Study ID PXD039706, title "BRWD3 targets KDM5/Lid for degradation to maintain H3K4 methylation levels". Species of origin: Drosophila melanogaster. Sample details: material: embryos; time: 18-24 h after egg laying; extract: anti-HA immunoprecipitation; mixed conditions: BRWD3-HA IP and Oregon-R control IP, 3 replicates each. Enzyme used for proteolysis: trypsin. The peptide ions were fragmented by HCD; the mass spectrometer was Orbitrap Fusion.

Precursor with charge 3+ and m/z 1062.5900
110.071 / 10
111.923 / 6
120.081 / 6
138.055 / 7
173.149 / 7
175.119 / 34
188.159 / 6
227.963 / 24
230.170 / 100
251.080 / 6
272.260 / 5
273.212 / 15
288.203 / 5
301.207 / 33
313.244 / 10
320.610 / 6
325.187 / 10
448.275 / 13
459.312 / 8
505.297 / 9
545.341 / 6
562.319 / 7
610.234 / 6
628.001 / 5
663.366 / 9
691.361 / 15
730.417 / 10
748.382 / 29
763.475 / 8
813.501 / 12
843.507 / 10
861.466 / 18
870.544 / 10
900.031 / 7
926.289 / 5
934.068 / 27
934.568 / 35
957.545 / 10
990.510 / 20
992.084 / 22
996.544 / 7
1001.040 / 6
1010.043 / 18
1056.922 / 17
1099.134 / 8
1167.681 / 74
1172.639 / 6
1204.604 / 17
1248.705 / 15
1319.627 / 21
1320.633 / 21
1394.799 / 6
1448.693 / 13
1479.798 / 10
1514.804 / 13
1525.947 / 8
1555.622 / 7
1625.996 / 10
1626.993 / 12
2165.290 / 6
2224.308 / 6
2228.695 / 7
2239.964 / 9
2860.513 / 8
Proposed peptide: [TMT6plex]-AFGGEGIEVDDQITK[TMT6plex]PLNLANSAVLR
Estimated confidence: high, 99%
Next best: -
Mods: a TMT 6/10/11-plex tag on the N-terminus and a TMT 6/10/11-plex tag on K15
Chemical formula: C135[13C]8H235N35[15N]2O44
Error: -0.5 ppm
Intensity explained: 70%
Observed mass: 3184.748 Da
Order not shown by the fragments: V9-D10, Q12-I13, T14-K15, P16-L17, A20-N21, S22-V24
Ion assignments: 120.081 imm. F, 175.119 y1, 230.170 intact tag, 273.212 a1, 288.203 y2, 301.207 b1, 325.187 internal PLN, 448.275 b2, 459.312 internal TK[TMT6plex], 505.297 b3, 545.341 y5, 562.319 b4, 663.366 a5, 691.361 b5, 730.417 y7, 748.382 b6, 813.501 y13 2+, 843.507 y8, 861.466 b7, 934.068 y15 2+, 934.568 y15 2+ 13C, 957.545 y9, 990.510 b8, 1001.040 b15-H2O 2+, 1010.043 b15 2+, 1056.922 prec-NH3 3+, 1167.681 y11, 1204.604 b10, 1319.627 b11, 1320.633 b11 13C, 1625.996 y13, 1626.993 y13 13C